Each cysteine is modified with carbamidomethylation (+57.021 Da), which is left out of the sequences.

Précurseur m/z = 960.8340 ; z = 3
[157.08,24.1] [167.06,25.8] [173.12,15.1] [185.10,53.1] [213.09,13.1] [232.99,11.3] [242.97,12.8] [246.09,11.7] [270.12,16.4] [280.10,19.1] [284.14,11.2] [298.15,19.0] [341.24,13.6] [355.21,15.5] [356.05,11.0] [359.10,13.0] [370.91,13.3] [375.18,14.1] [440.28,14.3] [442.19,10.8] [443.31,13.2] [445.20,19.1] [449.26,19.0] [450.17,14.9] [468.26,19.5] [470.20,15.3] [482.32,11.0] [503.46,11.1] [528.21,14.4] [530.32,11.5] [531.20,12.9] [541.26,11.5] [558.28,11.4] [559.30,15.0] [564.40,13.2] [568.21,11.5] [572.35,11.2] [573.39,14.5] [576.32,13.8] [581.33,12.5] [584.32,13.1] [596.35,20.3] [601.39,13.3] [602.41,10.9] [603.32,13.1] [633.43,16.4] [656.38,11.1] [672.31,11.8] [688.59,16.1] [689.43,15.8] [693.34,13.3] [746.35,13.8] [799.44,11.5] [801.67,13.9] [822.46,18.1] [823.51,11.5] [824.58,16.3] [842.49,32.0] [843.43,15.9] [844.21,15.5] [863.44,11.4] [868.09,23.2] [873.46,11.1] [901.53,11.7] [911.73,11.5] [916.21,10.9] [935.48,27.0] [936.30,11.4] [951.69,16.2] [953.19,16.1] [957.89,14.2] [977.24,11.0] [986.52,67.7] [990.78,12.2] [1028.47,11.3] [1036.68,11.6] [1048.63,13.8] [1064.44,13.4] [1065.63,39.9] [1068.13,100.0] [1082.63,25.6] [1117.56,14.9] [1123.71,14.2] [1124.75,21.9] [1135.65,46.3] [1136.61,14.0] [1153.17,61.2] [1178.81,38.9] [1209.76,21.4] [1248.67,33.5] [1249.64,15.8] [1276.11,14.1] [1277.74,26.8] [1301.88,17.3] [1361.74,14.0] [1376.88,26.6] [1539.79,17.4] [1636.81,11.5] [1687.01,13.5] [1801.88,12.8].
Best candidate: YDPSIGIYGLDFYVVLGR(+10)PGFSIADK(+8)
How sure: 99%
Next best: nothing close
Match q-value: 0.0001
Protein match: Large ribosomal subunit protein uL5 (RPL11, P62913)
Residues: 119-144
Residues the ladder does not order: Y1-D2, P3-S4, G9-L10, F12-Y13, G17-R18, P19-F21, S22-I23, D25-K26
Ion assignments:
270.12  y2
341.24  y3
541.26  y5
842.49  y8
1065.63  y10
1178.81  y11
1277.74  y12
1376.88  y13
1687.01  y15
901.53  y16^2
986.52  y18^2
1068.13  y19^2
1124.75  y20^2
1153.17  y21^2
1209.76  y22^2
1301.88  y24^2
576.32  b5
633.43  b6
746.35  b7
1048.63  y10-NH3
445.20  b4-H2O
558.28  b5-H2O
843.43  y8 iso1

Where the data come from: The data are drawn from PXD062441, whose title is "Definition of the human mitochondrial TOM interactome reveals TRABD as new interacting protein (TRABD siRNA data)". In terms of species, the sample is from Homo sapiens. The sample: strain: HEK293 Flp-In T-REx; material: whole cell lysate; medium: SILAC DMEM high glucose with 10% dialyzed FBS; time: 72 h after siRNA transfection; silac mix: TRABD siRNA versus non-targeting siRNA. The sample was digested using trypsin. Which instrument and fragmentation? Orbitrap Ascend and HCD. Fragment masses are of low resolution, good to about 0.5 m/z.